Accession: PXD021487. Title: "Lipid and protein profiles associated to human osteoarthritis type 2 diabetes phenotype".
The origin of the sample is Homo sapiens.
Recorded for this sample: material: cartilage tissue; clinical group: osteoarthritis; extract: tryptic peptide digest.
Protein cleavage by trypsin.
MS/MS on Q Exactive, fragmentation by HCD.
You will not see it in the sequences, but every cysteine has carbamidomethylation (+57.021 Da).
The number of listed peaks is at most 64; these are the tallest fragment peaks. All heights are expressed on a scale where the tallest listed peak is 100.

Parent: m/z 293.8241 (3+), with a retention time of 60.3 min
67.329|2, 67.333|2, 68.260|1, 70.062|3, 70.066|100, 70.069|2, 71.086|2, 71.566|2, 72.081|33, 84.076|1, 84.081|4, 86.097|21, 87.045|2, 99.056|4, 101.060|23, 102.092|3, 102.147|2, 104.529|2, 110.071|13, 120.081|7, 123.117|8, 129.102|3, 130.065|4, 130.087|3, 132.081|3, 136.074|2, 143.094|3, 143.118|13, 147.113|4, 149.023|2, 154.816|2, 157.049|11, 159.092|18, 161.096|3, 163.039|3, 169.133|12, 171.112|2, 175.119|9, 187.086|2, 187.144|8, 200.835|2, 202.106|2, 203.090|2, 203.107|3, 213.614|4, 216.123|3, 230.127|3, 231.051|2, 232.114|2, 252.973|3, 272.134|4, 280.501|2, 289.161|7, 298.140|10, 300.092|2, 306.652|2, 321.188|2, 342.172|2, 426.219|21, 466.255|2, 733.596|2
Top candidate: PVAWHNR
Confidence: high
PTMs: none | Molecular formula: C40H58N14O9 | Mass error: -0.7 ppm | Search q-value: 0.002 | Source protein: Lactadherin (MFGE8, Q08431) | Location: 371-377 | Taxon: Homo sapiens | Cleavage: one end was not made by the enzyme | Order not fixed by the main ion series: P1-V2
Fragment assignments:
70.066	immonium P
72.081	immonium V
110.071	immonium H
143.118	int. VA-CO
159.092	immonium W
169.133	a2
171.112	int. VA
175.119	y1
213.614	y3(2+)
272.134	y2-NH3
289.161	y2
298.140	y4-NH3(2+)
306.652	y4(2+)
342.172	y5(2+)
426.219	y3